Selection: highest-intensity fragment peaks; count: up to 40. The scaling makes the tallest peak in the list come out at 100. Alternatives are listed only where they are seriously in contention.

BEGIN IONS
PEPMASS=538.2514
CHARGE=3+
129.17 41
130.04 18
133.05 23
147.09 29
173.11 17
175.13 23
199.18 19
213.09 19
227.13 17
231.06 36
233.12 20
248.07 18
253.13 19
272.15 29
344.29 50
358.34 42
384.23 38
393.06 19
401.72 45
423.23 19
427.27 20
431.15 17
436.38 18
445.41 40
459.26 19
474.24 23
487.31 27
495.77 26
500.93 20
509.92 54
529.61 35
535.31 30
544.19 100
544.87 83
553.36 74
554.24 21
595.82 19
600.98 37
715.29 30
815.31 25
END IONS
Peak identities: 133.05 -> y1, 248.07 -> y2, 253.13 -> b2-NH3, 358.34 -> b6²⁺, 384.23 -> b3, 401.72 -> b7²⁺, 436.38 -> b8-H2O²⁺, 445.41 -> b8²⁺, 500.93 -> b9-H2O²⁺ or y13³⁺, 509.92 -> b9²⁺, 553.36 -> b10²⁺, 600.98 -> b11-H2O²⁺, 715.29 -> b6
Possible identities:
#1 LRNPPHSSESLM(ox)DN (99%)
Elemental formula: C65H105N21O25S; Calculated monoisotopic mass: 1611.7311 Da; Precursor error: +0.8 ppm; Share of listed intensity explained: 36%; Cleavages seen: 8 of 13; Protein's organism: Mus musculus; Residues whose order the peaks leave open: L1-N3, P4-H6, L11-M12

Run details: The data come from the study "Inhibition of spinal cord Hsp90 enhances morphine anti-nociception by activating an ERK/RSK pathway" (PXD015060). The sample was sourced from Mus musculus. Sample details: material: spinal cord lysate; extract: SDS-PAGE gel slice, in-gel trypsin digest. The spectra were recorded on Orbitrap Fusion Lumos. MS2 resolution: low (0.5 m/z tolerance).